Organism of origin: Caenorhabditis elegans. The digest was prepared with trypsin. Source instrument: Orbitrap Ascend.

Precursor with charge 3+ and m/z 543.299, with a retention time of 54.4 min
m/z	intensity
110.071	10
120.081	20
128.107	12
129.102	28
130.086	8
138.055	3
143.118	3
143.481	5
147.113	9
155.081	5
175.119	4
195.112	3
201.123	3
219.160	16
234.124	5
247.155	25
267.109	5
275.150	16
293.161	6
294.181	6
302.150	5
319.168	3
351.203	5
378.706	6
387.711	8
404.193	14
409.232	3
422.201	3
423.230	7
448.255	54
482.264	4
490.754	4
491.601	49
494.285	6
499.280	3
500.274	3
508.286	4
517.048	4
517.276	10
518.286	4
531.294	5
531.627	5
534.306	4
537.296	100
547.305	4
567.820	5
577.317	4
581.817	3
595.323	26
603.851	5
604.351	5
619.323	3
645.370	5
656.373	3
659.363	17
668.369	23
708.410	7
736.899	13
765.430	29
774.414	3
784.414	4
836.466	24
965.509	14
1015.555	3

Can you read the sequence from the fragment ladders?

The neutral mass calculated from the precursor m/z 543.299 and charge 3+ is 1626.875 Da.

y series (read from the C-terminus; start 19.018, water plus a proton):
y1 147.113: +128.095 = K
y2 294.181: +147.068 = F
y3 351.203: +57.022 = G
y4 448.255: +97.052 = P
y5 595.323: +147.068 = F
y6 708.410: +113.087 = L/I
y7 765.430: +57.020 = G
y8 836.466: +71.036 = A
y9 965.509: +129.043 = E
Last y ion to whole peptide (MH+): 662.37 = a stretch of undetermined residues

b series, read from the N-terminus, beginning at a proton (1.007):
b ion 293.161: +292.154 = a stretch of undetermined residues
b ion 422.201: +129.040 = E

Given the precursor mass, the b ion at 422.201 and the y ion at 965.509 break bonds that are 241.18 apart: a gap (could be K + L/I, in either order)

These steps get as far as <292.154>E<241.18>EAGLFPGFK, leaving the gaps open. I and L are not distinguished.

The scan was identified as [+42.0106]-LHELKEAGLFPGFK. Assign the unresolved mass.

292.154 Da is [+42.0106]-LH, whose residues add up to 292.154.
241.18 Da is LK, whose residues add up to 241.179.
Its calculated mass is 1626.877 Da, and the precursor gives 1626.875.

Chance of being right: 85%
Fragment matches:
110.07  imm(H)
120.08  imm(F)
128.11  a1
129.10  y1-H2O
130.09  y1-NH3
147.11  y1
155.08  internal PG
267.11  internal HE
275.15  b2-H2O
293.16  b2
294.18  y2
302.15  internal FPG
351.20  y3
387.71  b6-H2O^2
404.19  b3-H2O
422.20  b3
423.23  b7-H2O^2
448.26  y4
491.60  y13^3
500.27  internal ELKE
508.29  b9-H2O^2
517.28  b4-H2O
537.30  parent-H2O^3
547.31  y10^2
581.82  b10-H2O^2
595.32  y5
603.85  y11^2
604.35  y11^2 M+1
645.37  b5-H2O
659.36  y12-H2O^2
668.37  y12^2
708.41  y6
736.90  y13^2
765.43  y7
774.41  b6-H2O
836.47  y8
965.51  y9
1015.56  b9-H2O